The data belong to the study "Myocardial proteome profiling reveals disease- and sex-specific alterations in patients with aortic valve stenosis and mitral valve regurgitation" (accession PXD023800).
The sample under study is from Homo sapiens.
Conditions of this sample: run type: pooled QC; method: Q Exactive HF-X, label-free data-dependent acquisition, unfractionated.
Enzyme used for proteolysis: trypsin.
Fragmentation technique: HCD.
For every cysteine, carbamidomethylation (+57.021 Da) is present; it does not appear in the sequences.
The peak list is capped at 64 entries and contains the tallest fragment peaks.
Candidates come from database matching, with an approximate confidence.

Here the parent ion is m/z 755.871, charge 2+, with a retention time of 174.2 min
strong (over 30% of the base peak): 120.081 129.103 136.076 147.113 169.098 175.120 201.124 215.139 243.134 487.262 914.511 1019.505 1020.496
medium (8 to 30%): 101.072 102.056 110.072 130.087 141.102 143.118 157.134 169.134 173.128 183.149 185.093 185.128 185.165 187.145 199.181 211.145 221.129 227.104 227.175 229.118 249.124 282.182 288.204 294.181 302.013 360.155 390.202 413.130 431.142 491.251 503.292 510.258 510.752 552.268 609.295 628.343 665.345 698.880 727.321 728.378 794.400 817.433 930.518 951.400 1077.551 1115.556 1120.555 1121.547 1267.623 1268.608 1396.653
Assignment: IEFTPEQ(deam)IEEFK (90%); alternatively IEFTPEQIEEFK as its M+1 isotope (5%)
Either deamidation, or the instrument picked a heavier isotope.
Mods: deamidation on Q7
Calculated mass: 1509.7239 Da
Cleavages seen: 8 of 11
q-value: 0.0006
Species: Homo sapiens
Residues whose order the peaks leave open: I1-E2, P5-E6
Explained peaks, assuming the first: 102.056 (imm E); 120.081 (imm F); 129.103 (y1-H2O); 130.087 (y1-NH3); 147.113 (y1); 215.139 (a2); 243.134 (b2); 294.181 (y2); 390.202 (b3); 491.251 (b4); 510.752 (y8++); 552.268 (y4); 665.345 (y5); 727.321 (internal PEQ(deam)IEE); 794.400 (y6); 1020.496 (y8); 1121.547 (y9); 1268.608 (y10)